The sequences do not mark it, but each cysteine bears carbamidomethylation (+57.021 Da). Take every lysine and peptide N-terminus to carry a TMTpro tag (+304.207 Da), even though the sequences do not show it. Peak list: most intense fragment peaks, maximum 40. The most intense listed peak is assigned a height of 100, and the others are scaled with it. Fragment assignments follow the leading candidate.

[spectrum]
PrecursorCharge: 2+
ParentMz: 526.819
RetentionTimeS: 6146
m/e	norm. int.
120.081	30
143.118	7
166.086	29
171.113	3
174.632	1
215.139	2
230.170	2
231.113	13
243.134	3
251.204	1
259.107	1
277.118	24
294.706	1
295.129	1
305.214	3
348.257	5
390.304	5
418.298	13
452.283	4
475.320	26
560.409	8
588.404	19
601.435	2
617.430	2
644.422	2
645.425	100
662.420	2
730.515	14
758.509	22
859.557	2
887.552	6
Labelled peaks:
y1: 166.09
y2: 295.13
b1: 418.30
b2: 475.32
b3: 588.40
b4: 645.43
b5: 758.51
b6: 887.55
y2-H2O: 277.12
a1: 390.30
a3: 560.41
a4: 617.43
a5: 730.52
a6: 859.56
internal-GL-CO: 143.12
internal-GL: 171.11
internal-LE-CO: 215.14
internal-LE: 243.13
immonium F: 120.08
cleaved tag: 305.21
Ranked matches:
1) LGLGLEF (99%)
Molecular formula: C44[13C]7H82N8[15N]2O13
Explained intensity: 90%
Backbone bonds with an ion: 6 of 6
Precursor neutral mass: 1051.623 Da
Order taken from the database: none

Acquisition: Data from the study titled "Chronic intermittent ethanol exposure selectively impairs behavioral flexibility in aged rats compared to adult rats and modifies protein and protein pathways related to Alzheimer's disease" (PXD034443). Species sampled: Rattus norvegicus. Enzyme: trypsin. Spectra were acquired on Q Exactive HF.